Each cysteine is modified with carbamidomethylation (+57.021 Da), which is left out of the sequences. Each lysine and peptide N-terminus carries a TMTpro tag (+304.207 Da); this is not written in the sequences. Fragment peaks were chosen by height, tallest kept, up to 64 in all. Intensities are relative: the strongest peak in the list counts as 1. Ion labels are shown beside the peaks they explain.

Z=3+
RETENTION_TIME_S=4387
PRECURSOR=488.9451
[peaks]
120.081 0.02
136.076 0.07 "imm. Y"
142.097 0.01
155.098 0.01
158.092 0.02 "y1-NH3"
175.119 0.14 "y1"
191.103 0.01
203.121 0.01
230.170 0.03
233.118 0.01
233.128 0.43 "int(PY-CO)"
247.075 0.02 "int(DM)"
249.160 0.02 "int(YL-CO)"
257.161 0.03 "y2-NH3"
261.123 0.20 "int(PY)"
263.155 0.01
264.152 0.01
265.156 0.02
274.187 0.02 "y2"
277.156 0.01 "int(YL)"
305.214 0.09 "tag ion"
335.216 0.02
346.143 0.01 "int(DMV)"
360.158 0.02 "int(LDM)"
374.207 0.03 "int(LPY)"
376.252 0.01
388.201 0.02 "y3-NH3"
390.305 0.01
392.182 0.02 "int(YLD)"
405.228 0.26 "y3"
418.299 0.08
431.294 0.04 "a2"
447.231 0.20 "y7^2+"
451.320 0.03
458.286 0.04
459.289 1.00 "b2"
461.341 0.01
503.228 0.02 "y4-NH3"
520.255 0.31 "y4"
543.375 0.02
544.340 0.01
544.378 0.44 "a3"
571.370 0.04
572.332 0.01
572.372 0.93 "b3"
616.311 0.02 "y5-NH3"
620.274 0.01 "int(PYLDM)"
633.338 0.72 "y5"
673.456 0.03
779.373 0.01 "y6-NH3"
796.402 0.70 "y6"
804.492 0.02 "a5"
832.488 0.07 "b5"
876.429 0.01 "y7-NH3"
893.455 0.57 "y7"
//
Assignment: PGLPYLDMVR, near certain, 99%
Formula: C61[13C]7H110N14[15N]2O17S | Intensity explained: 93% | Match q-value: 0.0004 | Species: Mus musculus | Precursor neutral mass: 1463.813 Da | Order not fixed by the main ion series: P1-G2

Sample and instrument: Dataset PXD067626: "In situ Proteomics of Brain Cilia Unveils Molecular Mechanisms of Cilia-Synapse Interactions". Organism(s): Mus musculus. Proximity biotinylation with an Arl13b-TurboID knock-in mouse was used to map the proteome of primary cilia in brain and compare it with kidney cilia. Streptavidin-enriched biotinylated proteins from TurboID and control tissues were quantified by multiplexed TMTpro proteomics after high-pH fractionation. The digesting enzyme was trypsin. Fragmentation | HCD.